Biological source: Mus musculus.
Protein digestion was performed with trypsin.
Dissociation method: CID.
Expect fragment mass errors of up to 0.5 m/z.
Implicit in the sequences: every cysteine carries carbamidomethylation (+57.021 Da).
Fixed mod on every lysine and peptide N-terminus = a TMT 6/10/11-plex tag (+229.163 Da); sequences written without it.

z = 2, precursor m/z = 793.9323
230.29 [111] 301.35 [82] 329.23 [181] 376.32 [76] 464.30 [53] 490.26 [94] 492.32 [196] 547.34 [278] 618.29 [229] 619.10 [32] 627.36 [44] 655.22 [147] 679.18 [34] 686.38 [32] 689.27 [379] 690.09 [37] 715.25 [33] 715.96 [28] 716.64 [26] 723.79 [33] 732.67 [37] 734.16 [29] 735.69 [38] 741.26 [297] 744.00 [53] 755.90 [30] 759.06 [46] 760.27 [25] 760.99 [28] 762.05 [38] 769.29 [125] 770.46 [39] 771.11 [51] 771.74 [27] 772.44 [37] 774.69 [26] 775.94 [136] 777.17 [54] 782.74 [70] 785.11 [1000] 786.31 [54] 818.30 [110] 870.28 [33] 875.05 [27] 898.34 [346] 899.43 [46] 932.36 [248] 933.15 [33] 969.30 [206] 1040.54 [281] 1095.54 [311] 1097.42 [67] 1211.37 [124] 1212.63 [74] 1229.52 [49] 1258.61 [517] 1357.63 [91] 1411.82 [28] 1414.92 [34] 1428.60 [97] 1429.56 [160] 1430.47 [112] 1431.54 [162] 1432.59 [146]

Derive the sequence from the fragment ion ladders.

The precursor's neutral mass is 1585.850 Da, given m/z 793.9323 and charge 2+.

y ions, from the C-terminus, starting at water plus a proton (19.018):
y1 376.32: +357.30 = K(+229.16)
y2 490.26: +113.94 = N
y3 547.34: +57.08 = G
y4 618.29: +70.95 = A
y5 689.27: +70.98 = A
y6 818.30: +129.03 = E
y7 932.36: +114.06 = N
y8 1095.54: +163.18 = Y
y9 1258.61: +163.07 = Y
Remaining mass between the last y ion and MH+: 328.25 = V with the terminal +229.16

Start at 1.007 (a proton) and follow the b series from the N-terminus:
b1 329.23: +328.22 = V with the terminal +229.16
b2 492.32: +163.09 = Y
b3 655.22: +162.90 = Y
b4 769.29: +114.07 = N
b5 898.34: +129.05 = E
b6 969.30: +70.96 = A
b7 1040.54: +71.24 = A
b8 1097.42: +56.88 = G
b9 1211.37: +113.95 = N
Delta mass, final b ion to full peptide (MH+ minus water): 357.48 = K(+229.16)

The spectrum matches VYYNEAAGNK, whose calculated mass is 1585.851 Da.

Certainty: almost certain
Fragment ions:
376.32  y_1
490.26  y_2
547.34  y_3
618.29  y_4
689.27  y_5
818.30  y_6
932.36  y_7
1095.54  y_8
1258.61  y_9
329.23  b_1
492.32  b_2
655.22  b_3
769.29  b_4
898.34  b_5
969.30  b_6
1040.54  b_7
1097.42  b_8
1211.37  b_9
464.30  a_2
627.36  a_3
741.26  a_4
870.28  a_5
785.11  parent-18^2
619.10  y_4 M+1
690.09  y_5 M+1
770.46  b_4 M+1
899.43  b_5 M+1